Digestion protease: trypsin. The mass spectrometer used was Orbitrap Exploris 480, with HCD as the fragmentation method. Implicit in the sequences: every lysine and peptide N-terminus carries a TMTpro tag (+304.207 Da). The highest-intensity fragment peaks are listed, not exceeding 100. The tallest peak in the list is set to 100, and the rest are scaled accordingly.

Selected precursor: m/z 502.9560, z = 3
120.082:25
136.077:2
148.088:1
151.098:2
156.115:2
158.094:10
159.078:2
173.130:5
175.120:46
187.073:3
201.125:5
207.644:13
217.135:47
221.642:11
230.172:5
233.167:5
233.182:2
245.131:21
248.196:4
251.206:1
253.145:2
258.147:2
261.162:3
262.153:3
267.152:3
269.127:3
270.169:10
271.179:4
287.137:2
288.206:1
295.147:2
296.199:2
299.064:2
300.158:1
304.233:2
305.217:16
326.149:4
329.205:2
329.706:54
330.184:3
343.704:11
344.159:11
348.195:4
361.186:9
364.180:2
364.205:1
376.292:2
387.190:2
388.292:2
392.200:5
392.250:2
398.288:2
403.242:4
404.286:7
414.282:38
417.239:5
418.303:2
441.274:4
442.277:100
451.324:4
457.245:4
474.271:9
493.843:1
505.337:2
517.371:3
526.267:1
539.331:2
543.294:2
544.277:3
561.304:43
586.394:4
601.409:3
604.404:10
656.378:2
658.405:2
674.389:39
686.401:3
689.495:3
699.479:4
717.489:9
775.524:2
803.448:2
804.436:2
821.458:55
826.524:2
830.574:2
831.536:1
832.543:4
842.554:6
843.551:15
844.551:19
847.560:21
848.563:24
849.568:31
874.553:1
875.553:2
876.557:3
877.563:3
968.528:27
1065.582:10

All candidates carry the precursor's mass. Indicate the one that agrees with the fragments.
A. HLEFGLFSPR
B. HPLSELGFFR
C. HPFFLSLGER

The answer is C. b and y ion matches: 4 for A, 8 for B and 15 for C.

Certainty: high, 99%
Ions assigned:
120.08	Imm-F
158.09	y1-NH3
159.08	GE-CO internal
173.13	LS-CO internal
175.12	y1
187.07	GE internal
201.13	LS internal
217.14	PF-CO internal
221.64	b1²⁺
245.13	PF internal
258.15	SLG internal
261.16	b2-H2O²⁺
267.15	FF-CO internal
270.17	b2²⁺
287.14	y2-NH3
295.15	FF internal
300.16	LGE internal
305.22	cleaved tag
330.18	FLS-H2O internal
343.70	b3²⁺
344.16	y3-NH3
348.20	FLS internal
361.19	y3
387.19	SLGE internal
392.20	PFF internal
414.28	a1
417.24	b4²⁺
442.28	b1
457.25	y4-NH3
474.27	y4
539.33	b2
543.29	y5-H2O
544.28	y5-NH3
561.30	y5
656.38	y6-H2O
658.41	a3
674.39	y6
686.40	b3
803.45	y7-H2O
804.44	y7-NH3
821.46	y7
968.53	y8
1065.58	y9